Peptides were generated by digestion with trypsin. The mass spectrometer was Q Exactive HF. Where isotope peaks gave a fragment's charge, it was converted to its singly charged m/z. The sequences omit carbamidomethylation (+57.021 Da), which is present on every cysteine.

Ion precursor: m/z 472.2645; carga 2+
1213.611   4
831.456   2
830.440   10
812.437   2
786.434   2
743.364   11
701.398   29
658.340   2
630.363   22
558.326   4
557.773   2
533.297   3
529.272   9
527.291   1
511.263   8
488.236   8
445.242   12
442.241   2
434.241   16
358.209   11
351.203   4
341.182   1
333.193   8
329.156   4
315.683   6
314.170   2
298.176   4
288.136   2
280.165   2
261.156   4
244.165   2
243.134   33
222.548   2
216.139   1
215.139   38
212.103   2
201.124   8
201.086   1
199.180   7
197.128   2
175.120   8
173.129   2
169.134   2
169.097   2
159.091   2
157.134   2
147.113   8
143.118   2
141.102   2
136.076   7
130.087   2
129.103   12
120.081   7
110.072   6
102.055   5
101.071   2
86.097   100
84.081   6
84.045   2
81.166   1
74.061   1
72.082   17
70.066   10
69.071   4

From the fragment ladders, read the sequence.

Precursor: m/z 472.2645; charge: 2+; neutral mass: 942.514 Da.

y ions, from the C-terminus, starting at water plus a proton (19.018):
y1 147.113: +128.095 = K
y2 333.193: +186.080 = W
y3 434.241: +101.048 = T
y5 630.363: +196.122 = a gap, perhaps P + V
y6 701.398: +71.035 = A
y7 830.440: +129.042 = E
From the last y ion to the intact peptide (MH+): 113.08 = L/I

Series: b; read from: N-terminus; start: a proton (1.007):
b2 243.134: +242.127 = a gap, perhaps E + L/I, or K + N
b3 314.170: +71.036 = A

Result: LEA{196.122}TWK, incomplete where a mass is shown. I and L are not distinguished.

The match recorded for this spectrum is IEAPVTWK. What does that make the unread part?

PV weighs 196.121, for the gap of 196.122.
The whole peptide comes to 942.517 Da, against 942.514 measured.

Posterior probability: 99%
Fragment annotation: [(70.07, "Imm-P"), (72.08, "Imm-V"), (74.06, "Imm-T"), (84.05, "Imm-E-H2O"), (84.08, "Imm-K-NH3"), (86.10, "Imm-L/I"), (102.06, "Imm-E"), (129.10, "y1-H2O"), (130.09, "y1-NH3"), (141.10, "int. AP-CO"), (147.11, "y1"), (159.09, "Imm-W"), (169.10, "int. AP"), (169.13, "int. PV-CO"), (173.13, "int. VT-CO"), (197.13, "int. PV"), (201.09, "int. EA"), (201.12, "int. VT"), (215.14, "a2"), (243.13, "b2"), (280.17, "int. PVT-H2O"), (288.14, "int. TW"), (298.18, "int. PVT"), (314.17, "b3"), (315.68, "y5++"), (333.19, "y2"), (351.20, "y6++"), (434.24, "y3"), (630.36, "y5"), (701.40, "y6"), (812.44, "y7-H2O"), (830.44, "y7")]